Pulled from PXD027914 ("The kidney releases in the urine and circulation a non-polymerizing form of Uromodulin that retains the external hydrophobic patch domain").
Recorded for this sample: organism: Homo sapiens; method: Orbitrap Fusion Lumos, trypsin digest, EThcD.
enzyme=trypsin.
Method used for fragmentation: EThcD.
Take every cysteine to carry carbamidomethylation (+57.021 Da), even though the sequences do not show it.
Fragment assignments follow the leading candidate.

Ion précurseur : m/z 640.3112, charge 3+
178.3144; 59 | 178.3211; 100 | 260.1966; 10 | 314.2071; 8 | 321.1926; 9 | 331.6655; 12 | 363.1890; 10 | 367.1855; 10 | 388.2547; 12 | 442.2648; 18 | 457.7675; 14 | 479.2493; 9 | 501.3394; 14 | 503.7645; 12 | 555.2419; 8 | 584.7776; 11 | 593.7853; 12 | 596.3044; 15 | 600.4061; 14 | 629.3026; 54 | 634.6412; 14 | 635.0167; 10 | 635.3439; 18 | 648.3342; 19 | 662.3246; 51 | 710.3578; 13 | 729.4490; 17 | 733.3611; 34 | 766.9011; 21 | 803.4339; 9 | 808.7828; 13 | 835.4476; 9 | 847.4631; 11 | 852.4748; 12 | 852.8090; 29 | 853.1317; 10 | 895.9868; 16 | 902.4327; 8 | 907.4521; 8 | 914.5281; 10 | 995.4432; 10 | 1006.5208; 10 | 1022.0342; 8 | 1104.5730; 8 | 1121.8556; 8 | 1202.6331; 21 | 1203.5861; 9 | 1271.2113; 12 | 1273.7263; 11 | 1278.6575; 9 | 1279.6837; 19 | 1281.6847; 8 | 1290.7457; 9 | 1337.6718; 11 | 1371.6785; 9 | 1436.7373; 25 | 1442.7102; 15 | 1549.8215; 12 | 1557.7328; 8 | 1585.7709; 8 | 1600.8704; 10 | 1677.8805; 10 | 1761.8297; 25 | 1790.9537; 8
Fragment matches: y6 = 662.3246, y6++ = 331.6655, y7 = 733.3611, y7++ = 367.1855, z3 = 363.1890, z12 = 1278.6575, z15 = 1585.7709, c5 = 555.2419, c11 = 1203.5861, c13 = 1371.6785, c14 = 1442.7102, c15 = 1557.7328, c17 = 1761.8297
Candidates, best first:
1. TTDYGSLFSTLAPADFGR: tentative
2. TTDYGSLFSTIAPADFGR: tentative
The sequence fits with Ile and with Leu.
Measured neutral mass: 1917.912 Da
Likely interfering peptide: FGVTPEYLVNAEVLQIK (3+), giving y2 = 260.1966, y3 = 388.2547, y4 = 501.3394, y5 = 600.4061, y6 = 729.4490, b8 = 907.4521, y8 = 914.5281, b9 = 1006.5208